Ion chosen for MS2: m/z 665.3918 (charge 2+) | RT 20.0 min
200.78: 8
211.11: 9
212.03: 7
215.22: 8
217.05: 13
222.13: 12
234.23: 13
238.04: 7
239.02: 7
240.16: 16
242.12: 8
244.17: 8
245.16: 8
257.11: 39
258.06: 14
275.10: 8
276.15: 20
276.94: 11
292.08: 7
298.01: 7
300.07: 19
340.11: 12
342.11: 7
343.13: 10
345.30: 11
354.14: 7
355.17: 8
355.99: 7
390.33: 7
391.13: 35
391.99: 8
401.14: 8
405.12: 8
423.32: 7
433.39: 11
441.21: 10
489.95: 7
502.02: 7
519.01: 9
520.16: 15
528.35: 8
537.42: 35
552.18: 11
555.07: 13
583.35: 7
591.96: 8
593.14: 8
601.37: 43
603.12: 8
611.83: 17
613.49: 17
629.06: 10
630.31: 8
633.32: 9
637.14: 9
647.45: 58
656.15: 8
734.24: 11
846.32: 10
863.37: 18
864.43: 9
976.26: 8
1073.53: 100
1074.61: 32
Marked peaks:
1073.53: y10
601.37: y11 2+
257.11: b2
537.42: y10 2+
1074.61: y10 isotope
863.37: y8
240.16: b2-NH3
520.16: y5
234.23: y2
217.05: y2-NH3
734.24: y7
433.39: y4
846.32: y8-NH3
864.43: y8 isotope
633.32: y6
656.15: p-H2O 2+
354.14: b3
Possible sequences:
1. KKPLETLSAQSK (0.99)
Modifications: none; Calculated monoisotopic mass: 1328.7664 Da; Cleavages seen: 9 of 11; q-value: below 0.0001; Protein: Methylthioribose transporter (mtrA, Q797A7); Residues: 7-18; Protein's organism: Bacillus subtilis; Precursor neutral mass: 1328.769 Da; Stretches of unproven order: A9-Q10, S11-K12

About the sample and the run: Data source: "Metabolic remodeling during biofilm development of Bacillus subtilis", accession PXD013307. Sampled organism(s): Bacillus subtilis subsp. subtilis NCIB 3610 = ATCC 6051 = DSM 10. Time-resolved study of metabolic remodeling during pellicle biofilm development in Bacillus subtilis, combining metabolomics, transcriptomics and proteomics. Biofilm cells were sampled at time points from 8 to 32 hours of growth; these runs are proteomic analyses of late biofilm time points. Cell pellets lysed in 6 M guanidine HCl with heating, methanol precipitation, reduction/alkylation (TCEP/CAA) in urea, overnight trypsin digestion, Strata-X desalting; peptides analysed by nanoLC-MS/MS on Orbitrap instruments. Digestion was done with trypsin. MS/MS fragmentation: HCD. Low-resolution MS/MS; allow 0.5 m/z on fragment masses.